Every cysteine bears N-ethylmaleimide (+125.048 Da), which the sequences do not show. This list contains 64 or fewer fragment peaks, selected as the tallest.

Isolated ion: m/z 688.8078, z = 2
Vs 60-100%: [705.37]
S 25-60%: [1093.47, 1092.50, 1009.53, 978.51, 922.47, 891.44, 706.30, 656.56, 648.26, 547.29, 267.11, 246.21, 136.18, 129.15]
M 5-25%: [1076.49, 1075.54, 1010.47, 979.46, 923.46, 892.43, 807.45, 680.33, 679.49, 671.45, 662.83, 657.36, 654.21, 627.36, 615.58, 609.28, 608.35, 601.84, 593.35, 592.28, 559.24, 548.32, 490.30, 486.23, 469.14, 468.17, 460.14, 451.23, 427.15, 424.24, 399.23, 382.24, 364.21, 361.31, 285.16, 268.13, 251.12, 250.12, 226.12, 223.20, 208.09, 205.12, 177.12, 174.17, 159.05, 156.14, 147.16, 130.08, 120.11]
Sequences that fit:
#1 (+42.01)-NQNSWGTGEDVK (prob. 0.60)
Measured neutral mass: 1375.601 Da
Ions assigned: 129.15 = y1-H2O or a1; 147.16 = y1; 159.05 = imm. W; 246.21 = y2; 267.11 = b2-H2O; 285.16 = b2; 361.31 = y3; 382.24 = b3-NH3; 399.23 = b3; 468.17 = b4-H2O; 486.23 = b4; 490.30 = y4; 547.29 = y5; 548.32 = y5+i; 648.26 = y6; 654.21 = b5-H2O; 705.37 = y7; 706.30 = y7+i; 891.44 = y8; 892.43 = y8+i; 978.51 = y9; 979.46 = y9+i; 1092.50 = y10; 1093.47 = y10+i

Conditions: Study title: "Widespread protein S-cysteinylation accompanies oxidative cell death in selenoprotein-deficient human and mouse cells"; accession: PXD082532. The study's record names Homo sapiens and Mus musculus. Sample details: extract: in-gel tryptic digest. For digestion, trypsin was used. Spectra from Orbitrap Fusion Lumos, fragmentation method HCD. Fragment tolerance: 0.5 m/z.